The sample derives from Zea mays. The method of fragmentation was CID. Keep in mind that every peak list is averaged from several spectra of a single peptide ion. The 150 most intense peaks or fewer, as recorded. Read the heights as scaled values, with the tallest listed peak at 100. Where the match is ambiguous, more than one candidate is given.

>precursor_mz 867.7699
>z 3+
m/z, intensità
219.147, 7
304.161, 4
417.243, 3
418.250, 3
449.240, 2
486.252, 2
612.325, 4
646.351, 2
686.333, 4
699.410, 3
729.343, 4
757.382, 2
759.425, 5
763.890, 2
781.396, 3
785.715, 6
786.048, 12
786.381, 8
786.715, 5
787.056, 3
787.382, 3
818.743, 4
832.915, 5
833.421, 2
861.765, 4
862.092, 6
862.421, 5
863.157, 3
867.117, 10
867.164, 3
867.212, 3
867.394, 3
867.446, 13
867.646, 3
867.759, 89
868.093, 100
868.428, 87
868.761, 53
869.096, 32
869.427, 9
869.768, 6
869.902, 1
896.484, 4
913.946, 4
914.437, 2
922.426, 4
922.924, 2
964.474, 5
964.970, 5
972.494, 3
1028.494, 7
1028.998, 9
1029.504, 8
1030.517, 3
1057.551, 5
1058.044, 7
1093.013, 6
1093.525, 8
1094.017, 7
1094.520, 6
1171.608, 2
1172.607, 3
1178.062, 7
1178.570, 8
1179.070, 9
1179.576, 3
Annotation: y(7) (759.43) | y(8) +H (896.48) | y(11)^2 +PVM (612.33) | y(14)^2 +ATM (763.89) | y(16)^2 +YH (913.95) | y(17)^2 +T (964.47) | y(19)^2 +GA (1028.49) | y(20)^2 +E (1093.01) | y(22)^2 +GL (1178.06) | y(22)^3 (785.72) | y(23)^3 +V (818.74) | b(3) +FVG (304.16) | b(4) +L (417.24) | b(8)-H2O (757.38) | b(14)-H2O^2 (729.34) | a(2) (219.15) | precursor-H2O^3 (861.77) | precursor^3 (867.76) | y(22)^3 iso1 (786.05) | y(22)^3 iso2 (786.38) | y(22)^3 iso3 (786.72) | precursor-H2O^3 iso1 (862.09) | precursor-H2O^3 iso2 (862.42) | precursor^3 iso1 (868.09) | precursor^3 iso2 (868.43) | precursor^3 iso3 (868.76) | y(16)^2 iso1 (914.44) | y(17)^2 iso1 (964.97) | y(19)^2 iso1 (1029.00) | y(19)^2 iso2 (1029.50) | y(20)^2 iso1 (1093.53) | y(20)^2 iso2 (1094.02) | y(20)^2 iso3 (1094.52) | y(22)^2 iso1 (1178.57) | y(22)^2 iso2 (1179.07) | y(22)^2 iso3 (1179.58)
Sequences that fit:
- FVGLEGATYHATMPVMHGEALLTR (prob. 90%)
PTMs: none; Chemical formula: C116H181N31O33S2; Intensity explained: 78%; Cleavages seen: 11 of 23; Order not shown by the fragments: G6-A7, Y9-H10, A11-M13, P14-M16, G18-R24